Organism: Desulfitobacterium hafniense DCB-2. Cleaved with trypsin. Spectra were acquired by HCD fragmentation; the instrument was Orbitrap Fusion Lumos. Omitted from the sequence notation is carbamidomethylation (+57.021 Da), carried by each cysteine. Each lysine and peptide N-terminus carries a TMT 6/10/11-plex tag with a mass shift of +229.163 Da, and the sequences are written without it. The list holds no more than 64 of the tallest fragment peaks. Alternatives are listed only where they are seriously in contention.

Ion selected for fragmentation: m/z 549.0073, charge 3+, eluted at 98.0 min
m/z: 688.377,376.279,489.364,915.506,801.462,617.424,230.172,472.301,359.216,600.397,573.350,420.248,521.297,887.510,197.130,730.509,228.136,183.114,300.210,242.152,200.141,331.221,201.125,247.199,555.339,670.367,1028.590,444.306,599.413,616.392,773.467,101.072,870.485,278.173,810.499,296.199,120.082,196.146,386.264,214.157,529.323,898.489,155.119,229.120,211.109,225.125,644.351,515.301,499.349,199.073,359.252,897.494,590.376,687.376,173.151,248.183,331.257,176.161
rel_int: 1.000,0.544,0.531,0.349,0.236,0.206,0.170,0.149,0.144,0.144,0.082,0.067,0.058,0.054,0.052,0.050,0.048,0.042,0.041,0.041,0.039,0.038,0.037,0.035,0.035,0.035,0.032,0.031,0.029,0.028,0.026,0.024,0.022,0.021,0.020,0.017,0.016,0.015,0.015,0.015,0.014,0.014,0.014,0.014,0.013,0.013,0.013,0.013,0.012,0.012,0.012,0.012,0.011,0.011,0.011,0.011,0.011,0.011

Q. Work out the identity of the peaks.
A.
y1: 376.279
y2: 489.364
y3: 617.424
y4: 730.509
b1: 359.216
b2: 472.301
b3: 573.350
b4: 688.377
b5: 801.462
b6: 915.506
b7: 1028.590
y1-NH3: 359.252
y3-H2O: 599.413
y3-NH3: 600.397
b3-H2O: 555.339
b4-H2O: 670.367
b6-H2O: 897.494
a1: 331.221
a2: 444.306
a5: 773.467
a6: 887.510
LN-CO internal: 200.141
DL-CO internal: 201.125
LQ-CO internal: 214.157
LN internal: 228.136
DL internal: 229.120
LQ internal: 242.152
imm(Q): 101.072
intact tag: 230.172

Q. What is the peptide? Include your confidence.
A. EITDLNLQIK [0.99]

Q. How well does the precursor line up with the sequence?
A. The calculated m/z comes out at 549.0027, for an error of +8.3 ppm.

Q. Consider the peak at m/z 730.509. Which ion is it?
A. The ion at m/z 730.509 is y4, corresponding to the last 4 residues (LQIK), charge 1+.